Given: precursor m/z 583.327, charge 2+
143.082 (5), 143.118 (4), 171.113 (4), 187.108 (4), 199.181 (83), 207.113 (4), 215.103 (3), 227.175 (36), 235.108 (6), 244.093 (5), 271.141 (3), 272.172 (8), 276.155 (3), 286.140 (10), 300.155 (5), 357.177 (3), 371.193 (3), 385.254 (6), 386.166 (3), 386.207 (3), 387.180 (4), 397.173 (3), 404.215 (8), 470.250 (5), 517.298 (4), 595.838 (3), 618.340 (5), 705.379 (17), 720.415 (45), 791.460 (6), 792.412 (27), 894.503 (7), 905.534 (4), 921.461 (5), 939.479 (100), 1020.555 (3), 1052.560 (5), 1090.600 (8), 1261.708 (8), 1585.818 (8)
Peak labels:
  276.155 y2 +EK
  404.215 y3 +Q
  517.298 y4 +I
  618.340 y5 +T
  705.379 y6 +S
  792.412 y7 +S
  939.479 y8 +F
  1052.560 y9 +I
  227.175 b2 +LI
  386.207 y3-H2O
  921.461 y8-H2O
  199.181 a2
  207.113 internal-FS-CO
  235.108 internal-FS
  371.193 internal-IQE
Proposed peptide: LIFSSTIQEK
Confidence: high, 99%
PTMs: none; Molecular formula: C53H88N12O17; Theoretical neutral mass: 1164.6390 Da; Share of listed intensity explained: 65%; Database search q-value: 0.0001; Precursor neutral mass: 1164.639 Da; Residues whose order the peaks leave open: E9-K10

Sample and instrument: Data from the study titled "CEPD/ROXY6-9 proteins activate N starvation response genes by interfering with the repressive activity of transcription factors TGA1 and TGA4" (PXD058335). Source species: Arabidopsis thaliana. Sample details: strain: Col-0; material: root; treatment: biotin 150 µM, 1 h; extract: streptavidin pull-down of biotinylated proteins. enzyme=trypsin. Spectra were acquired on Q Exactive HF. Peaks come from MaxQuant's processed lists, in which most multiply charged fragments are given as 1+.